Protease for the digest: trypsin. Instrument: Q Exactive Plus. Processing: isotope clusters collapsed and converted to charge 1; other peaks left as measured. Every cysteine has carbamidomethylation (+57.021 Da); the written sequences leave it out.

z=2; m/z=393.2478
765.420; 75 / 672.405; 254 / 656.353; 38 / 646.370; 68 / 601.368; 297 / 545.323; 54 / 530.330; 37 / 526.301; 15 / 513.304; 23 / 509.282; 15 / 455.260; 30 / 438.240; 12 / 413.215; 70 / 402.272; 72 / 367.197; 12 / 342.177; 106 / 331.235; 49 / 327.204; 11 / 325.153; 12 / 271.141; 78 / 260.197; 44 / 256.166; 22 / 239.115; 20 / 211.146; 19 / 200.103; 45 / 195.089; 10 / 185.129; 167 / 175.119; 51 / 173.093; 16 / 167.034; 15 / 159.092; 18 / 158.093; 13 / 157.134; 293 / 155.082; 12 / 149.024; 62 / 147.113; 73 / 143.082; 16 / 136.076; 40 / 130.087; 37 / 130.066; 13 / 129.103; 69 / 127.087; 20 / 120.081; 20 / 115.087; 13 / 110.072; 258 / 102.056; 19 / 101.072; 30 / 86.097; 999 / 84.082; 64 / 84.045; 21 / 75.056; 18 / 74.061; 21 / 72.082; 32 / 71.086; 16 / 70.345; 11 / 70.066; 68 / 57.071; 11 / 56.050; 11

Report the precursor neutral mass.
784.481 Da, where the mass equals 2 times (m/z − 1.00728).

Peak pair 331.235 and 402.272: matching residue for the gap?
The gap is 71.037, which matches alanine (A), residue mass 71.037.

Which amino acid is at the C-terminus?
Lysine, K.

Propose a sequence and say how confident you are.
LAAQAAIK (0.99)

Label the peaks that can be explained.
{"147.113": "y1", "260.197": "y2", "331.235": "y3", "402.272": "y4", "530.330": "y5", "601.368": "y6", "672.405": "y7", "185.129": "b2", "256.166": "b3", "455.260": "b5", "526.301": "b6", "129.103": "y1-H2O", "130.087": "y1-NH3", "513.304": "y5-NH3", "367.197": "b4-NH3", "438.240": "b5-NH3", "157.134": "a2", "115.087": "internal-AA-CO", "143.082": "internal-AA", "200.103": "internal-AQ", "271.141": "internal-AAQ", "342.177": "internal-AAQA", "84.045": "imm(Q-NH3)", "84.082": "imm(K-NH3)", "86.097": "imm(L/I)", "101.072": "imm(Q)"}

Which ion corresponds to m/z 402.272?
m/z 402.272 represents y4, namely the last 4 residues (AAIK), charge 1+.

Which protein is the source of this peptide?
Adenylosuccinate lyase (WP5S18C02_19120, A0A6S5JIX5), residues 47 to 54; the same sequence is also encoded elsewhere (other genes: 6).

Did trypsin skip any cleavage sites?
Zero missed sites.